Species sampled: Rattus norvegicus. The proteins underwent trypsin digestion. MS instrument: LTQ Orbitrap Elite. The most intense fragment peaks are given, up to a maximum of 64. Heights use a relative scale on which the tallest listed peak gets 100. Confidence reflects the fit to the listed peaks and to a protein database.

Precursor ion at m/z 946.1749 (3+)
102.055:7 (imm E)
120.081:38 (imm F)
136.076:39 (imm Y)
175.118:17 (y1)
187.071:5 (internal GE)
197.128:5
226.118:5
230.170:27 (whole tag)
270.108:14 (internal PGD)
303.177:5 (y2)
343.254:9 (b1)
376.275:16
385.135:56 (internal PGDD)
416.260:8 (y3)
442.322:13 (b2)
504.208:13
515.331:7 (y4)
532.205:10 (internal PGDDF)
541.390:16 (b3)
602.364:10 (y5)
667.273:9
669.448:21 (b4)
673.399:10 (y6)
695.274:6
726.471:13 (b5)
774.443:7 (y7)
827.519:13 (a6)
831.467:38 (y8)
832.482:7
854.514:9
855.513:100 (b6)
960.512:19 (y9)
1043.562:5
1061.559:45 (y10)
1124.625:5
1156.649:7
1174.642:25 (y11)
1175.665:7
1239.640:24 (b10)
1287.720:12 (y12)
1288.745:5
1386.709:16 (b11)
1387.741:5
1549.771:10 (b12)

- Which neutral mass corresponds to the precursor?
  The calculation (m/z − 1.00728) × 3 returns 2835.503 Da.

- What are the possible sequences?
  [TMT6plex]-IVVQGEPGDDFYIITEGTASVLQR
Reliability: firm

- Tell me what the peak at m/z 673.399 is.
  m/z 673.399 represents y6, namely the last 6 residues (ASVLQR), charge 1+.

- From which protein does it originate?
  cAMP-dependent protein kinase type I-beta regulatory subunit (Prkar1b, P81377), residues 282 to 305.

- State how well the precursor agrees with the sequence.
  The m/z should be 946.1692 in theory, so the error is +6.0 ppm.